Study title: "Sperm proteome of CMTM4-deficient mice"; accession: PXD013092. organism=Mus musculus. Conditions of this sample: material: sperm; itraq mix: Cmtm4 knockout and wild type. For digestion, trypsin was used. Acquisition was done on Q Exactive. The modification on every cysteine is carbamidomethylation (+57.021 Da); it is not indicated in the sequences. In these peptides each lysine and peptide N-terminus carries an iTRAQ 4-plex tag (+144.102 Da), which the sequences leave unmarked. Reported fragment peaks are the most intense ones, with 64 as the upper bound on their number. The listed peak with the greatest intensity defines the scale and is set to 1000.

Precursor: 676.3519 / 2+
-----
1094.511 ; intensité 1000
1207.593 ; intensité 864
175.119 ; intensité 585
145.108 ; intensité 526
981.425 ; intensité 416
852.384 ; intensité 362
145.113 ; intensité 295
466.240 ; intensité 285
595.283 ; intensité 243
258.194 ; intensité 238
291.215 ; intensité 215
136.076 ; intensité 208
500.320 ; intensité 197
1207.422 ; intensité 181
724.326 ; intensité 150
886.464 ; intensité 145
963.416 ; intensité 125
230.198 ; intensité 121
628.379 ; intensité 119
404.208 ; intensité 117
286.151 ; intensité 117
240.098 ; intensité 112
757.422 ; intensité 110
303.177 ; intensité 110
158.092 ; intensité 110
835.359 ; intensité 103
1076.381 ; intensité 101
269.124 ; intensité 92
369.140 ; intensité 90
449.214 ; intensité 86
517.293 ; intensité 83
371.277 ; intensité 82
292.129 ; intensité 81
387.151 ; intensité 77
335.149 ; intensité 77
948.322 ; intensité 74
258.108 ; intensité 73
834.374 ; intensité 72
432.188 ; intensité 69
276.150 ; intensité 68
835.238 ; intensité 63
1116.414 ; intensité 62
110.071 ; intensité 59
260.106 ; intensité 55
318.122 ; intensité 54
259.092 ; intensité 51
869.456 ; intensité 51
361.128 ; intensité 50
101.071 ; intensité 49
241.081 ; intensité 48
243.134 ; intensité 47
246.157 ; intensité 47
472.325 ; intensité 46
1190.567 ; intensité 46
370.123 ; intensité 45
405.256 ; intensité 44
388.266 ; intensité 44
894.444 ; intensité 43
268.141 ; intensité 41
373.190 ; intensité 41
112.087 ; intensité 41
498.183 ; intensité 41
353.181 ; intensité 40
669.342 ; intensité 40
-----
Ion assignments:
ion	m/z
imm. Q	101.071
imm. R-NH3	112.087
imm. Y	136.076
whole tag	145.108
y1-NH3+	158.092
y1+	175.119
a1+	230.198
internal-EQ-H2O	240.098
internal-EE-H2O	241.081
internal-LE	243.134
internal-EQ	258.108
b1+	258.194
internal-EE	259.092
y2-NH3+	286.151
internal-YQ	292.129
y2+	303.177
internal-EQE-H2O	369.140
b2+	371.277
internal-EQE	387.151
y3-NH3+	449.214
y3+	466.240
a3+	472.325
b3+	500.320
y4+	595.283
b4+	628.379
y5+	724.326
b5+	757.422
y6-H2O+	834.374
y6-NH3+	835.359
y6+	852.384
b6+	886.464
y7-H2O+	963.416
y7+	981.425
y8+	1094.511
Putative peptide: ILEQEEYQR 0.99
PTMs: only the fixed ones
Calculated mass: 1350.6901 Da
Matched intensity: 67%
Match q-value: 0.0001
Observed mass: 1350.689 Da
Peptide ends: one end was not made by the enzyme
Order taken from the database: none